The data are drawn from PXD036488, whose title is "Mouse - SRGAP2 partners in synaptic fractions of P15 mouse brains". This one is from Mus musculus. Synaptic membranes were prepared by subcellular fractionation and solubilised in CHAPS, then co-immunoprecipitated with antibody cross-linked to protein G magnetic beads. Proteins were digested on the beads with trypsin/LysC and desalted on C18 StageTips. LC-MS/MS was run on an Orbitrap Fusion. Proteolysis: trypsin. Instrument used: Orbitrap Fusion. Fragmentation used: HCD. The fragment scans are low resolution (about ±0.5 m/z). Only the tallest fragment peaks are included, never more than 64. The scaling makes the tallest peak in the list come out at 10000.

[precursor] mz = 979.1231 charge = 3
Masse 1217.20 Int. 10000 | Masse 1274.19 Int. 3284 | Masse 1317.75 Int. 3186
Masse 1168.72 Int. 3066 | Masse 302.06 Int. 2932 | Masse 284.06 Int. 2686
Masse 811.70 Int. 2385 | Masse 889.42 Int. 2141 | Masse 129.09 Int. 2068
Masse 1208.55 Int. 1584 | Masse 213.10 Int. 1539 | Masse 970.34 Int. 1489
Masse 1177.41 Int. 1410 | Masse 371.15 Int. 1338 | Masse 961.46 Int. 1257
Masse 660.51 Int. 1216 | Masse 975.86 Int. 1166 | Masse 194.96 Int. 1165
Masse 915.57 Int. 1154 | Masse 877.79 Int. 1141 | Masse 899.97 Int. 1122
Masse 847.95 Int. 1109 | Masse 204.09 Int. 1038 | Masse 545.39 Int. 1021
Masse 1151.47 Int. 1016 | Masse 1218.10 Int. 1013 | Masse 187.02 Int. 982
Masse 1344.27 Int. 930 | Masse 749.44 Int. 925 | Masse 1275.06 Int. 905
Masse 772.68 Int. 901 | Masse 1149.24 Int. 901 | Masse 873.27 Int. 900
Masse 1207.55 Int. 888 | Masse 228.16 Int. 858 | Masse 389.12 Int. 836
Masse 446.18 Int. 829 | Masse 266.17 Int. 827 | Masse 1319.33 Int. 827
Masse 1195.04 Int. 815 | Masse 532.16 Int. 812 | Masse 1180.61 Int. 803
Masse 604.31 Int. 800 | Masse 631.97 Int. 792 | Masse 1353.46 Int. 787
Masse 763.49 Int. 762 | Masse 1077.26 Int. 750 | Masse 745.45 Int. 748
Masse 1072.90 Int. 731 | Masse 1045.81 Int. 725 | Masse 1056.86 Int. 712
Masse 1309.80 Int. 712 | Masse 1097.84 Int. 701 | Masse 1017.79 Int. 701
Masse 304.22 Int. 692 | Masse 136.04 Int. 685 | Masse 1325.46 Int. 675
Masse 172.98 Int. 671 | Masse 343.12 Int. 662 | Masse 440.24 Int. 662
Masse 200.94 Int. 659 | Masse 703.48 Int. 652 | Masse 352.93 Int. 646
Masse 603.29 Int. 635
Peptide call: [+42.0106]-TSASNPPAFRLETSDGDEEGSAEVNKGK [firm, 99%]
Mods: acetylation on the N-terminus
Theoretical neutral mass: 2934.3479 Da
Precursor error: -0.1 ppm
Explained intensity: 54%
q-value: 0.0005
Measured neutral mass: 2934.347 Da
Ions assigned: 204.09 (y2), 446.18 (y4), 545.39 (y5), 745.45 (y7), 889.42 (y9), 631.97 (y12^2), 660.51 (y13^2), 1168.72 (y22^2), 1217.20 (y23^2), 1274.19 (y24^2), 1317.75 (y25^2), 302.06 (b3), 389.12 (b4), 129.09 (y1-18), 187.02 (y2-17), 1344.27 (y26-18^2), 213.10 (b2-18), 284.06 (b3-18), 371.15 (b4-18), 811.70 (y16^2 or y23^3), 1208.55 (y23-17^2 or y23-18^2)